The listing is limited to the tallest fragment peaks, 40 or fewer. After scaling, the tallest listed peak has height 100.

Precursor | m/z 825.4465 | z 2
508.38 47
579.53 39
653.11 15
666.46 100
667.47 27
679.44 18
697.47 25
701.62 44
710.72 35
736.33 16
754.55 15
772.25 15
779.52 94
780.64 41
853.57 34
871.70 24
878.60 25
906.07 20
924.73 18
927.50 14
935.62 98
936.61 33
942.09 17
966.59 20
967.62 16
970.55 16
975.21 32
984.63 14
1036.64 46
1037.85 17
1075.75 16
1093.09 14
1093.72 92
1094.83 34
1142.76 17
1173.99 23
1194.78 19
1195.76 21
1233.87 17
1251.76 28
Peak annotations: 508.38 (y4), 579.53 (y5), 653.11 (y14-H2O(2+)), 666.46 (y6), 667.47 (y6 isotope), 697.47 (b8-H2O), 754.55 (b9-H2O), 779.52 (y7), 780.64 (y7 isotope), 853.57 (b10-H2O), 878.60 (y8), 935.62 (y9), 936.61 (y9 isotope), 966.59 (b11-H2O), 984.63 (b11), 1036.64 (y10), 1093.72 (y11), 1094.83 (y11 isotope), 1142.76 (b13), 1194.78 (y12), 1251.76 (y13)
Matches:
#1 VLDAGTGTGVLSAYLGR (confident)
Chemical formula: C72H120N20O24
Calculated mass: 1648.8784 Da
Error: +0.0 ppm
Matched intensity: 69%
Bonds covered: 10 of 16
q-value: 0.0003
Measured neutral mass: 1648.878 Da
Order taken from the database: V1-A4, Y14-R17

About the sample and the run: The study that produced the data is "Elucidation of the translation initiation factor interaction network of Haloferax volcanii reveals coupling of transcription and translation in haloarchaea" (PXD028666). The sample under study is from Haloferax volcanii. Conditions of this sample: material: cytoplasmic extract, nickel affinity eluate; extract: His6-tag co-affinity isolation, tryptic digest. The proteins underwent trypsin digestion. These are CID spectra acquired on LTQ Orbitrap Velos. MS2 resolution: low (0.5 m/z tolerance).